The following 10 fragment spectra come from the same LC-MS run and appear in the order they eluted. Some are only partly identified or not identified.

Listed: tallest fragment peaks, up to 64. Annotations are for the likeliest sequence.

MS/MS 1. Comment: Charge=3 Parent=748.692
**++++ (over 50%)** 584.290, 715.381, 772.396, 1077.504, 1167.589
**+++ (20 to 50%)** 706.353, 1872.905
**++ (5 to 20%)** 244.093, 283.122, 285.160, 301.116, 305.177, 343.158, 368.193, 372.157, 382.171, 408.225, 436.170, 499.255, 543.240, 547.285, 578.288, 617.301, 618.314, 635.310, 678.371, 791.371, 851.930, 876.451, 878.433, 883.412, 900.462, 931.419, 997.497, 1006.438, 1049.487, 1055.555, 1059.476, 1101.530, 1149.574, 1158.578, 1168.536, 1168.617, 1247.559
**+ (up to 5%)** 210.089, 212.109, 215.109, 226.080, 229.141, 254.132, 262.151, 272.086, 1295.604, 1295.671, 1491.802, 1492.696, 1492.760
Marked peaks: nothing assigned
Likeliest peptide: unidentified
Precursor neutral mass: 2243.054 Da

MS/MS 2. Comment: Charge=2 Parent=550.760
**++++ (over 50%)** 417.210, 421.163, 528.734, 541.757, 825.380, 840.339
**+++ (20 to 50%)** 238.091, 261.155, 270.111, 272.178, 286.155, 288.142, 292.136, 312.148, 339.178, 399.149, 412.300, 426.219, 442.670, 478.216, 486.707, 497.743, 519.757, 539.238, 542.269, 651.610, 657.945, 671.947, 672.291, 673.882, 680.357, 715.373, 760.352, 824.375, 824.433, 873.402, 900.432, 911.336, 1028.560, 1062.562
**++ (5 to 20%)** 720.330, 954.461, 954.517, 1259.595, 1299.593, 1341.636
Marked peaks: nothing assigned
Likeliest peptide: unknown
Precursor neutral mass: 1099.505 Da

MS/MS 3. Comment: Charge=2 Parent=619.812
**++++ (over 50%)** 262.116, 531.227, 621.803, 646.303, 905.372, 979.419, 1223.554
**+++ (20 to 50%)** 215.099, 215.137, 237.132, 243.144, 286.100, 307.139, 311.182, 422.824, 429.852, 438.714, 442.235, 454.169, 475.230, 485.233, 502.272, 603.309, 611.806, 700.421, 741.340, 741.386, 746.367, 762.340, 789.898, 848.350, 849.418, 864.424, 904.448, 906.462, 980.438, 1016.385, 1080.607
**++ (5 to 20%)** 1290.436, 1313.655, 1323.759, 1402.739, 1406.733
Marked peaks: nothing assigned
Likeliest peptide: unknown
Precursor neutral mass: 1237.609 Da

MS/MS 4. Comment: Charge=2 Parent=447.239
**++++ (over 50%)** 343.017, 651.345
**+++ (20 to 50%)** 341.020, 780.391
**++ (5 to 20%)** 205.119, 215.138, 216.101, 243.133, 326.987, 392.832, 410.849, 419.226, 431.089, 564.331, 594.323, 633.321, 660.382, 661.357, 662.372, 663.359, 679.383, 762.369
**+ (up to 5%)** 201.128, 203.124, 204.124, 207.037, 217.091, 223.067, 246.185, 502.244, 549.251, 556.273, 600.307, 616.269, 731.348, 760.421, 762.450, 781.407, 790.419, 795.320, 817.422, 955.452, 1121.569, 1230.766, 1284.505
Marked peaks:
246.185  y2
594.323  y5
651.345  y6
780.391  y7
243.133  b2
762.369  y7-H2O
215.138  a2
Likeliest peptide: IEGFSNVK 0.75; or something unlisted 0.25
Precursor neutral mass: 892.463 Da

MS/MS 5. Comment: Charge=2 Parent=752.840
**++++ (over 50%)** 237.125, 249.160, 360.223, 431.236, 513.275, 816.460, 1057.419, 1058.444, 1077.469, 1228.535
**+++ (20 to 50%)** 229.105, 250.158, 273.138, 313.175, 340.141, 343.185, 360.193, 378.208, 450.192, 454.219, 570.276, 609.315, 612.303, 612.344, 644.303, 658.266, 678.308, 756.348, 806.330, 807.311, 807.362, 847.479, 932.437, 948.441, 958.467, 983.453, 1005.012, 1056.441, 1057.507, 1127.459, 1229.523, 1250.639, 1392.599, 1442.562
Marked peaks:
806.330  y6
1056.441  y8
1127.459  y9
1228.535  y10
378.208  b3
360.193  b3-H2O
431.236  b4-H2O
249.160  a2
Likeliest peptide: LYTASYQEVC(cam)DR 0.50; or something unlisted 0.50
Precursor neutral mass: 1503.665 Da

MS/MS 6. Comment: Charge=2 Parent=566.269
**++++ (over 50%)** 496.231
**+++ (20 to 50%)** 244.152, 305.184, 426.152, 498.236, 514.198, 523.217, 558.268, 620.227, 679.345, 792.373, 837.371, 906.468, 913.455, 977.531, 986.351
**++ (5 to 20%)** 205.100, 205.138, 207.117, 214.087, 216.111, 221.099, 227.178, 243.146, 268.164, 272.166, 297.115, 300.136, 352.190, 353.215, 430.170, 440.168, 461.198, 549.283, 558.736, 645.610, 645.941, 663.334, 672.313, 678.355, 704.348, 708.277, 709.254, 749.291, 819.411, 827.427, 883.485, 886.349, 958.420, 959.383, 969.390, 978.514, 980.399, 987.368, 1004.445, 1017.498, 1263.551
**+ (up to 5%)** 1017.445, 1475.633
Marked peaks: nothing assigned
Likeliest peptide: unassigned
Precursor neutral mass: 1130.523 Da

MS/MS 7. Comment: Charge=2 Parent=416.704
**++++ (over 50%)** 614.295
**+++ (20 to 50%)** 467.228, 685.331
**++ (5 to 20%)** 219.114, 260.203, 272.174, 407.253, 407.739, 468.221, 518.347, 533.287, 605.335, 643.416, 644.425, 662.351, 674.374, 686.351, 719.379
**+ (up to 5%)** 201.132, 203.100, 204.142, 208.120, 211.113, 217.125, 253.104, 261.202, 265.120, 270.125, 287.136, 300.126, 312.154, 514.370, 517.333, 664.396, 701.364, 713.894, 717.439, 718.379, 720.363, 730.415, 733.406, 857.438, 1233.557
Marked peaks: nothing assigned
Likeliest peptide: unidentified
Precursor neutral mass: 831.393 Da

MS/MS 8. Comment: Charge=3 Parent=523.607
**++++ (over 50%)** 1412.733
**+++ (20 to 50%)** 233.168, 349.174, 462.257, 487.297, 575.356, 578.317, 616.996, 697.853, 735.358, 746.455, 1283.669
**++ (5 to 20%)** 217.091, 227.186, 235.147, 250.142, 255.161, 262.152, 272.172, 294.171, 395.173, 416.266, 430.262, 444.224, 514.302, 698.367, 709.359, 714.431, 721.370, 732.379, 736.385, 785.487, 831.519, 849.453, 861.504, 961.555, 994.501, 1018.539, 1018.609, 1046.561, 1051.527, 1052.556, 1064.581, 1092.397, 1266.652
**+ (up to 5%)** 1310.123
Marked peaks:
349.174  y3
462.257  y4
735.358  y6
961.555  y8
578.317  y10++
1283.669  y12
1412.733  y13
721.370  b8
994.501  b10
1266.652  y12-NH3
697.853  y13-H2O++
698.367  y13-NH3++
Likeliest peptide: GVEGAHGLLC(cam)LLSDK 0.90
Precursor neutral mass: 1567.799 Da

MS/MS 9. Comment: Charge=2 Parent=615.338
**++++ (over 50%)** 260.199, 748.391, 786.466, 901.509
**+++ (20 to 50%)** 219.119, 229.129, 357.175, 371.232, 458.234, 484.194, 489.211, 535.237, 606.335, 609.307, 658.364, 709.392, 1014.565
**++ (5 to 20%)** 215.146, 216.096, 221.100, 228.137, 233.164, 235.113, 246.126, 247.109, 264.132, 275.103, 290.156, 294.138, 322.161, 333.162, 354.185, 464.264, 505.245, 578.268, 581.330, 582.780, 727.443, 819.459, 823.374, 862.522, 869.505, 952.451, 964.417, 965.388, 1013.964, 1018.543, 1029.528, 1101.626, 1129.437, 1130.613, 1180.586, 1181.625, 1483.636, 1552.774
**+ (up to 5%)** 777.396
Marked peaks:
260.199  y2
786.466  y7
901.509  y8
1014.565  y9
1101.626  y10
216.096  b2
371.232  y3-H2O
484.194  b5-NH3
709.392  b7-H2O
606.335  prec-H2O++
357.175  internal-LNE
Likeliest peptide: QSLDGLLNELK 0.50; or something unlisted 0.50
Precursor neutral mass: 1228.661 Da

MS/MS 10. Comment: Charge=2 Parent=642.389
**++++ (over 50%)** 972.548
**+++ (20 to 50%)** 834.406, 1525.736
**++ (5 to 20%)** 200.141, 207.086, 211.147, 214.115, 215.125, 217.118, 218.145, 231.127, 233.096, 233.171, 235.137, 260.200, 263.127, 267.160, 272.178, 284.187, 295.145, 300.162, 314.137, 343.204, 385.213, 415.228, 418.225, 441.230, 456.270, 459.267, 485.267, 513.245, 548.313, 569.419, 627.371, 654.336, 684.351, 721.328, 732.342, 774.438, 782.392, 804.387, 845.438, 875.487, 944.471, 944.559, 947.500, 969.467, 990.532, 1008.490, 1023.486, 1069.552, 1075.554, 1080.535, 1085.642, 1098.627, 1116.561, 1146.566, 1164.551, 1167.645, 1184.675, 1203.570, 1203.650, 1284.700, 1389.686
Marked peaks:
627.371  y5
774.438  y6
875.487  y7
972.548  y8
1085.642  y9
1184.675  y10
1167.645  y10-NH3
Likeliest peptide: VVLPTFILEPR 0.90
Precursor neutral mass: 1282.763 Da

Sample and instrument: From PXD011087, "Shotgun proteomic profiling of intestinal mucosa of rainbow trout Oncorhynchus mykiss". Organism of origin: Oncorhynchus mykiss. Sample details: material: posterior intestinal mucosa; treatment: mock exposure (sterile tryptic soya broth); time: 3 days post exposure; extract: FASP tryptic digest. The proteins had been digested by trypsin. The experiment used TripleTOF 5600 as its mass spectrometer.